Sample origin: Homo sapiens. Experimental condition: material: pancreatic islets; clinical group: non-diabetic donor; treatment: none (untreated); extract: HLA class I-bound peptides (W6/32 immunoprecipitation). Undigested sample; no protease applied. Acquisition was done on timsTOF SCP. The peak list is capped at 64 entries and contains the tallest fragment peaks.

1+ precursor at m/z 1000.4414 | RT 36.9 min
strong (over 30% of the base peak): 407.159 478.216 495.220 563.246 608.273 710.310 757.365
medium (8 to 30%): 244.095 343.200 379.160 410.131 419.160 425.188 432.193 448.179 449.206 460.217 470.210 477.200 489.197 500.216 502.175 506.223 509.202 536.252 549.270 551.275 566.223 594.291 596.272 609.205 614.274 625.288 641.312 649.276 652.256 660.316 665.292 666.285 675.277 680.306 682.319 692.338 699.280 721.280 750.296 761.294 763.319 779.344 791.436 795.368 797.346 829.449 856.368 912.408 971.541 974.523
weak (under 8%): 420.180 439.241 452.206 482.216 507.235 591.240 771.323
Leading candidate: NEYVGFSNA - high
Theoretical neutral mass: 999.4298 Da | Share of listed intensity explained: 43% | Bonds covered: 6 of 8 | Organism: Homo sapiens | Measured neutral mass: 999.434 Da | Order not shown by the fragments: N1-E2, N8-A9
Peaks accounted for: 244.095 is b2+ | 379.160 is a3+ | 407.159 is b3+ | 420.180 is y4-H2O+ | 449.206 is internal EYVG | 477.200 is y5-H2O+ | 489.197 is b4-NH3+ | 495.220 is y5+ | 506.223 is b4+ | 507.235 is b4+ iso1 | 563.246 is b5+ | 594.291 is y6+ | 682.319 is a6+ | 710.310 is b6+ | 757.365 is y7+ | 779.344 is b7-H2O+ | 797.346 is b7+